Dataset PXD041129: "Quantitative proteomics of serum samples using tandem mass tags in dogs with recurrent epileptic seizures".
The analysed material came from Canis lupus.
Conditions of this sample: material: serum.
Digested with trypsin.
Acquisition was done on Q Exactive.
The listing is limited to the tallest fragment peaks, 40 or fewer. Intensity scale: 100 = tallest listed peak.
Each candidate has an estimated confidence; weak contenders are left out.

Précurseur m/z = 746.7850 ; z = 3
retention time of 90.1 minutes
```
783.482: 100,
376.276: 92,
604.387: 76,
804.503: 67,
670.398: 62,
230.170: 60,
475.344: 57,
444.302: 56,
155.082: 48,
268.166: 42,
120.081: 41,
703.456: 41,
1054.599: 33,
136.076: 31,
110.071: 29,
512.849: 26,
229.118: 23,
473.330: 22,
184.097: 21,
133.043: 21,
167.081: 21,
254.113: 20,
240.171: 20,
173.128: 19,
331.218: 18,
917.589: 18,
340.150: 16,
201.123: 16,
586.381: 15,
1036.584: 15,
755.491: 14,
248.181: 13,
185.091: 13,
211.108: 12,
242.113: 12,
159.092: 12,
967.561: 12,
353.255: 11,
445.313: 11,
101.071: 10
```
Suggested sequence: [TMT6plex]-TIPELPSSPGLITVEVK[TMT6plex]
Certainty: 99%
Mods: a TMT 6/10/11-plex tag on the N-terminus and a TMT 6/10/11-plex tag on K17 | Share of listed intensity explained: 75% | Bonds covered: 12 of 16 | Measured neutral mass: 2237.333 Da | Cleavage: one end was not made by the enzyme | Order taken from the database: P3-E4, P6-S7, P9-L11
Assigned peaks: 155.082 is internal PG | 167.081 is internal PS-H2O | 173.128 is internal TV-CO | 185.091 is internal PS | 201.123 is internal TV | 211.108 is internal VE-H2O | 229.118 is internal VE | 230.170 is intact tag | 242.113 is internal SPG | 268.166 is internal PGL | 331.218 is b1 | 376.276 is y1 | 444.302 is b2 | 475.344 is y2 | 586.381 is y3-H2O | 604.387 is y3 | 670.398 is b4 | 703.456 is y4 | 755.491 is a5 | 783.482 is b5 | 804.503 is y5 | 917.589 is y6 | 967.561 is b7 | 1036.584 is b8-H2O | 1054.599 is b8